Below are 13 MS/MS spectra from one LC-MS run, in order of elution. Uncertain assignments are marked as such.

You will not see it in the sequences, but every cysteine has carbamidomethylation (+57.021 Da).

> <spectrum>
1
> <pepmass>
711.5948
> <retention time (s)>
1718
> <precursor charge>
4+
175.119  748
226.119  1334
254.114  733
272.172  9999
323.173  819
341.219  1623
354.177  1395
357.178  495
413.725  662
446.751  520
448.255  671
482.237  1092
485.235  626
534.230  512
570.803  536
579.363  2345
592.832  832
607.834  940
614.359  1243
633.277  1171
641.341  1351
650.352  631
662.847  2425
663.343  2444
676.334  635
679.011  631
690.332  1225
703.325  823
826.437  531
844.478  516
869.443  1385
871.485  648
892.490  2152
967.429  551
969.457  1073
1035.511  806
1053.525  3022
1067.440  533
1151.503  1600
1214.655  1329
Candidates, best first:
#1 GS(+79.97)GVAQSPQQQPQQQPPQPQQPTPPK 0.45
#2 GSGVAQS(+79.97)PQQQPQQQPPQPQQPTPPK 0.15
Too few site-determining ions to place the modification firmly.
Explained peaks under the best match:
int(QPP) 323.17
y3 341.22
b5-H3PO4 354.18
y8(2+) 446.75
b6-H3PO4 482.24
y11(2+) 607.83
y6-NH3 650.35
y12-NH3(2+) 663.34
y8 892.49
y11 1214.66

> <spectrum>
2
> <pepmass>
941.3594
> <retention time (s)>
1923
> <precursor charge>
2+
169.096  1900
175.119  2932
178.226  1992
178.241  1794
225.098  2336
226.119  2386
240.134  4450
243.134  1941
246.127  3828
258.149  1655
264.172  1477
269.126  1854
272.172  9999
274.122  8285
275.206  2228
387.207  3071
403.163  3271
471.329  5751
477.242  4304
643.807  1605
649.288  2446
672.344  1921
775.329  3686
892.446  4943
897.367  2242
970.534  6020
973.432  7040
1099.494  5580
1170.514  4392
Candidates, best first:
#1 ICLEAGS(+79.97)PTGS(+79.97)GDQSSR 0.85
Protein: APC membrane recruitment protein 2 (Amer2, Q8CCJ4)
Explained peaks:
y1 175.12
a2 246.13
b2 274.12
b3 387.21
int(CLE) 403.16
y4 477.24
y6 649.29
y8-H3PO4 775.33
y10-H3PO4 973.43

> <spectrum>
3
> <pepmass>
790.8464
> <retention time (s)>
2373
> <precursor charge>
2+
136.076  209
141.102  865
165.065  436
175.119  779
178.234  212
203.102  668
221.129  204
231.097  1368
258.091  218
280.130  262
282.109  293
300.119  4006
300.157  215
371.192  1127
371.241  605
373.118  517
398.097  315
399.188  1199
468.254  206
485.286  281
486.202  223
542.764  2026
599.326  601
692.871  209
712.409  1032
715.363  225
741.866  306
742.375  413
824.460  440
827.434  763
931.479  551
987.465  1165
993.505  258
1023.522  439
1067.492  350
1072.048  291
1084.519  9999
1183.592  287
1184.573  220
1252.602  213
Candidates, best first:
#1 TES(+79.97)VPCDINNPVR 0.99
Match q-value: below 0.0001 | Protein: Kinase suppressor of Ras 2 (Ksr2, Q3UVC0)
Explained peaks:
y1 175.12
a2 203.10
b2 231.10
int(PC) 258.09
b3-H3PO4 300.12
y3 371.24
int(PCD) 373.12
b3 398.10
b4-H3PO4 399.19
y4-NH3 468.25
y4 485.29
int(PCDI) 486.20
y9(2+) 542.76
y5 599.33
y6 712.41
y7 827.43
y8 987.47
y9-NH3 1067.49
y9 1084.52
y10 1183.59
y11-H3PO4 1252.60

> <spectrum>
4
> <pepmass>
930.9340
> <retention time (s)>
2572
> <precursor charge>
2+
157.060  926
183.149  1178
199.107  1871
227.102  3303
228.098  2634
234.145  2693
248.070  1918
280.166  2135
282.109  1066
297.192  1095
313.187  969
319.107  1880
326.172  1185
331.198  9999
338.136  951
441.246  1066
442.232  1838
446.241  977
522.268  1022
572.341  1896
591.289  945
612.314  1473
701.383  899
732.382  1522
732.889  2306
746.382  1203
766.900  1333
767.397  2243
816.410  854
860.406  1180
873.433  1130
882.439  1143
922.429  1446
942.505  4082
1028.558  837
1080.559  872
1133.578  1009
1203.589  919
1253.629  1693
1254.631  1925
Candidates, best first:
#1 ETS(+79.97)PISSHPVTWQPSK 0.90
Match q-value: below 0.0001 | Protein: Regulating synaptic membrane exocytosis protein 1 (Rims1, Q99NE5)
Explained peaks:
y2 234.15
y3-H2O 313.19
y3 331.20
y4-H2O 441.25
y4-NH3 442.23
int(PISSH) 522.27
int(PVTWQ) 612.31
y13(2+) 732.38
y13(2+) M+1 732.89
y6 746.38
y14-H3PO4(2+) 766.90
y14-H3PO4(2+) M+1 767.40
y8 942.51
y11 1253.63
y11 M+1 1254.63

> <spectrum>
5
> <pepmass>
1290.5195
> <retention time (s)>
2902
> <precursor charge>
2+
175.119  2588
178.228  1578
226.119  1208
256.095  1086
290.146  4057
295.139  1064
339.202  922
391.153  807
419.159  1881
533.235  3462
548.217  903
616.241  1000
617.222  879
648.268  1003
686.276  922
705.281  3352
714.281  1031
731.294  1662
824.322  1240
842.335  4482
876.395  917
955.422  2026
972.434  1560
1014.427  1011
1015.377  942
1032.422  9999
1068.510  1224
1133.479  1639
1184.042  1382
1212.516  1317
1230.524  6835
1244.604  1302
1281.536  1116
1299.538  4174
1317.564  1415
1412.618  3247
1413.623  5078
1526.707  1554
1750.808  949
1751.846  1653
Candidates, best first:
#1 QSYGES(+79.97)PQLLS(+79.97)PTPTEGDQDDR 0.95
Explained peaks:
y1 175.12
int(PQ) 226.12
y2 290.15
int(PQL) 339.20
b4-NH3 419.16
y4 533.24
y5 648.27
y6 705.28
b7-H3PO4 731.29
y15(2+) 876.40
b9-H3PO4 972.43
y9-H2O 1014.43
y9 1032.42
y10 1133.48
y11-H2O 1212.52
y11 1230.52
y12-H3PO4 1299.54
y13-H3PO4 1412.62
y13-H3PO4 M+1 1413.62
y16-H3PO4 1750.81

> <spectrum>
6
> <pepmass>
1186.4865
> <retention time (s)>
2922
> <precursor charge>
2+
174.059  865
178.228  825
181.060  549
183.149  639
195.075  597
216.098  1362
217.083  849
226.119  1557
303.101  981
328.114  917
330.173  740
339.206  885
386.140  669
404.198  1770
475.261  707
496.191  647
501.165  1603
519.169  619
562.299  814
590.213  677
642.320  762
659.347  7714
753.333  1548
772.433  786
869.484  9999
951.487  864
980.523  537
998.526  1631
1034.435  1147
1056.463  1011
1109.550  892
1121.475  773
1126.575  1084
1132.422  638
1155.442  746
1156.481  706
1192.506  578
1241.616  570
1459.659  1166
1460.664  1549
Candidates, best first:
#1 (+42.01)-METDAPQPGLASPDS(+79.97)PHDPCK 0.98
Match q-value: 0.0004 | Protein: RNA-binding protein Musashi homolog 1 (Msi1, Q61474)
Explained peaks:
b1 174.06
b2 303.10
b3-H2O 386.14
y3 404.20
b4-H2O 501.17
b4 519.17
b5 590.21
y6 753.33
y9-H3PO4 1034.44
y10-H3PO4 1121.48
y9 1132.42
y11-H3PO4 1192.51
y14-H3PO4 1459.66
y14-H3PO4 M+1 1460.66

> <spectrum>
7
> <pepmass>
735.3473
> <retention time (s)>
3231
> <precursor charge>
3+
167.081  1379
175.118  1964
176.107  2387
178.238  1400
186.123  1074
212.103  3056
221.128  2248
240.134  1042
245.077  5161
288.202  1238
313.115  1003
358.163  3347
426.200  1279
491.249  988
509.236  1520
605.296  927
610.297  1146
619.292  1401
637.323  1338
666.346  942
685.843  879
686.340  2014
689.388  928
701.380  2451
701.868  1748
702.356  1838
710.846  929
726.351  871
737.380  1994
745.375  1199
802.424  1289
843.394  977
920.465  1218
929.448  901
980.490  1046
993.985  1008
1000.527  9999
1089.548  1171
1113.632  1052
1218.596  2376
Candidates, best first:
#1 FTTS(+79.97)DVAAIETDKEGVQNAK 0.45
#2 FTT(+79.97)SDVAAIETDKEGVQNAK 0.30
#3 FT(+79.97)TSDVAAIETDKEGVQNAK 0.15
Too few site-determining ions to place the modification firmly.
Protein: Hexokinase-1 (Hk1, P17710)
Explained peaks under the best match:
a2 221.13
y12(2+) 666.35
y13(2+) 701.87
y14(2+) 737.38
y7 745.38
y18-H3PO4(2+) 929.45
y10 1089.55
y11 1218.60
Probable second peptide in the scan: DEILPTTPISEQK [z=2] - b2 245.08, b3 358.16, y4 491.25, y6 701.38, y9 1000.53

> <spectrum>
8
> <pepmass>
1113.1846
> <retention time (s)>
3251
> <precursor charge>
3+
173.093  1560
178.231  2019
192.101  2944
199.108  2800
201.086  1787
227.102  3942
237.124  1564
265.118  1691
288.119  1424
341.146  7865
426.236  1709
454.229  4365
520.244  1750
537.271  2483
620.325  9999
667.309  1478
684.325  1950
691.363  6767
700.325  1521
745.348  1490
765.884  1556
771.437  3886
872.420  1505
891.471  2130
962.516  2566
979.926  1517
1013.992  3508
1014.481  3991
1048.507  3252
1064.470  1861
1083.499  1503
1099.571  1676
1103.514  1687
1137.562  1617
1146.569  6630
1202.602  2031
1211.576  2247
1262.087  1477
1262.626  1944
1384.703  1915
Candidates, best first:
#1 YTPENLTEPVS(+79.97)PSASHYGVEHATVAPTSSTK 0.90
Protein: Tyrosine-protein kinase Yes (Yes1, Q04736)
Explained peaks:
int(AT) 173.09
int(TP) 199.11
int(PE) 227.10
a2 237.12
b2 265.12
int(PEN) 341.15
int(PENL) 454.23
y6 620.33
y7 691.36
b6-H2O 700.33
y9 891.47
y10 962.52
y20(2+) 1013.99
y21-H3PO4(2+) 1048.51
y11 1099.57
y23-H3PO4(2+) 1146.57
y12-NH3 1211.58
y14 1384.70

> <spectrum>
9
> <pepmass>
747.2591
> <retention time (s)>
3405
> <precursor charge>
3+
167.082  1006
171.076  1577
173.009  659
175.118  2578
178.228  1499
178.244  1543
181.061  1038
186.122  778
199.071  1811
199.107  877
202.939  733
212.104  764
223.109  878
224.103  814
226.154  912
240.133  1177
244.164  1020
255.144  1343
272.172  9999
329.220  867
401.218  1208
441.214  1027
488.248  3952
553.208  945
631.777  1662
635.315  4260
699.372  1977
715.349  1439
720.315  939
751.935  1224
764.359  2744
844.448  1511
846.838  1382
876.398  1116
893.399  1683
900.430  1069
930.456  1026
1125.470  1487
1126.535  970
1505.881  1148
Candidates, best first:
#1 ES(+79.97)YSDSMHS(+79.97)YEEFSEPR 0.40
#2 ESYS(+79.97)DSMHS(+79.97)YEEFSEPR 0.30
#3 ESYSDS(+79.97)MHS(+79.97)YEEFSEPR 0.20
#4 ESY(+79.97)SDSMHS(+79.97)YEEFSEPR 0.10
Too few site-determining ions to place the modification firmly.
Protein: Protein unc-13 homolog A (Unc13a, Q4KUS2)
Explained peaks under the best match:
y1 175.12
b2-H3PO4 199.07
y2-NH3 255.14
y2 272.17
y3 401.22
y4 488.25
y10-H3PO4(2+) 631.78
y5 635.32
y6 764.36
y7 893.40

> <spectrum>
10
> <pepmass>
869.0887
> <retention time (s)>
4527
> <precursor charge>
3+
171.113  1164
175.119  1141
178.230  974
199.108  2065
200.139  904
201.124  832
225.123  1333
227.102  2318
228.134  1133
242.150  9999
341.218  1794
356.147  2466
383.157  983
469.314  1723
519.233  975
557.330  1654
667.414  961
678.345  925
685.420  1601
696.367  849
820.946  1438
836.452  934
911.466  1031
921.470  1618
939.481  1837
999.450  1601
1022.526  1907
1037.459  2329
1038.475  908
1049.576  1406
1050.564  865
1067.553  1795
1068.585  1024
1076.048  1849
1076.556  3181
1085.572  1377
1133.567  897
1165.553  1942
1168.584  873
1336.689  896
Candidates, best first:
#1 LQVPTPEEMSNLTPESS(+79.97)PELAKK 0.35
#2 LQVPTPEEMSNLT(+79.97)PESSPELAKK 0.10
#3 KLQVPTPEEMSNLTPES(+79.97)SPELAK 0.05
#4 LQVPTPEEMSNLTPES(+79.97)SPELAKK 0.05
Explained peaks under the best match:
b2-NH3 225.12
b2 242.15
b3 341.22
int(PEE) 356.15
y6-H2O 667.41
y6 685.42
y10-H3PO4 1067.55
y21-H3PO4(2+) 1133.57
y10 1165.55

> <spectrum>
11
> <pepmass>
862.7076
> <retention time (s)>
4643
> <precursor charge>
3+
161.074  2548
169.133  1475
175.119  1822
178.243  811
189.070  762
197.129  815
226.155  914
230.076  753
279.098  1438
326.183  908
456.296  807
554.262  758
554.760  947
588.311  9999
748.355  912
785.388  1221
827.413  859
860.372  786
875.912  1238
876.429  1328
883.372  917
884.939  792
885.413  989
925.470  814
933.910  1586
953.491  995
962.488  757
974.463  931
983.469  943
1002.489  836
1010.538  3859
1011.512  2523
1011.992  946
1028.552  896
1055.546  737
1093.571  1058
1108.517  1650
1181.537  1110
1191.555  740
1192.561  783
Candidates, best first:
#1 GMYDGPVFDLTTT(+79.97)PKGGT(+79.97)PAGSTR 0.65
#2 GMYDGPVFDLT(+79.97)TTPKGGT(+79.97)PAGSTR 0.25
Too few site-determining ions to place the modification firmly.
Protein: Dihydropyrimidinase-related protein 3 (Dpysl3, Q62188)
Explained peaks under the best match:
a2 161.07
int(PV-CO) 169.13
y1 175.12
b2 189.07
int(PV) 197.13
int(PK) 226.16
int(YD) 279.10
y11(2+) 554.76
y6 588.31
y9-H3PO4 785.39
y16(2+) 860.37
y9 883.37
y17(2+) 933.91
y11-H3PO4 1010.54
y11 1108.52
y12-H3PO4 1191.56
y12-H3PO4 M+1 1192.56

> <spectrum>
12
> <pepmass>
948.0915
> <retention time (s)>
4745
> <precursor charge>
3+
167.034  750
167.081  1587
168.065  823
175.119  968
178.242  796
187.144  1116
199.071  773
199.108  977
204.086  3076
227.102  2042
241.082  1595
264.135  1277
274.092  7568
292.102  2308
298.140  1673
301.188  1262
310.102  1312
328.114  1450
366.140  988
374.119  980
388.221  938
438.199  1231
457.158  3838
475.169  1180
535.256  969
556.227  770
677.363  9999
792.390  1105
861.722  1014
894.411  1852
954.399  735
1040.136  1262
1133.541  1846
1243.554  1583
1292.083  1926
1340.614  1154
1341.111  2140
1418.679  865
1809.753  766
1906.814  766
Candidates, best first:
#1 GYSY(+79.97)FTGSSPPLSPSTPSESPTFSPGK 0.15
#2 GY(+79.97)SYFTGSSPPLSPSTPSESPTFSPGK 0.15
#3 GYSYFTGSSPPLS(+79.97)PSTPSESPTFSPGK 0.10
#4 GYSYFTGSS(+79.97)PPLSPSTPSESPTFSPGK 0.10
Too few site-determining ions to place the modification firmly.
Explained peaks under the best match:
y3 301.19
y4 388.22
y11 1133.54
y14 1418.68

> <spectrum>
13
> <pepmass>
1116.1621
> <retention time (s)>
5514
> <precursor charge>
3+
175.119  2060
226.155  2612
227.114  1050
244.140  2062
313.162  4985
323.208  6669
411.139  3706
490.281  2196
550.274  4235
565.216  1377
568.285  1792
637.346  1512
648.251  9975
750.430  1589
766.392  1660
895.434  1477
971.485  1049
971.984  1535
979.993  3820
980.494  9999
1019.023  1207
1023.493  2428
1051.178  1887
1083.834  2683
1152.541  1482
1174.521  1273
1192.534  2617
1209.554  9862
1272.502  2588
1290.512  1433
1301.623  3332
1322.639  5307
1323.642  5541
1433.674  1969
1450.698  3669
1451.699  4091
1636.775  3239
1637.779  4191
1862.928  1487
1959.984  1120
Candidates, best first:
#1 SRS(+79.97)PGTPAGEGSGS(+79.97)PPKWQIGEQEFEALMR 0.65
#2 SRS(+79.97)PGTPAGEGS(+79.97)GSPPKWQIGEQEFEALMR 0.20
#3 SRS(+79.97)PGT(+79.97)PAGEGSGSPPKWQIGEQEFEALMR 0.10
Too few site-determining ions to place the modification firmly.
Protein: Alpha-adducin (Add1, Q9QYC0)
Explained peaks under the best match:
y1 175.12
int(PK) 226.16
b2-NH3 227.11
b2 244.14
b3-H3PO4 313.16
int(PPK) 323.21
b3 411.14
y4 490.28
b5 565.22
b6-H3PO4 568.29
int(PPKWQ) 637.35
b6-H2O 648.25
int(PPKWQI) 750.43
y6 766.39
y7 895.43
y16-NH3(2+) 971.49
y16-NH3(2+) M+1 971.98
y16(2+) 979.99
y8 1023.49
y9 1152.54
y10-NH3 1192.53
y10 1209.55
b14-H3PO4 1290.51
y11 1322.64
y11 M+1 1323.64
y12-NH3 1433.67
y12 1450.70
y12 M+1 1451.70
y13 1636.78
y13 M+1 1637.78

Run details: Sample species: Mus musculus. Cleaved with trypsin. How were the spectra acquired? On Orbitrap Fusion Lumos, using HCD.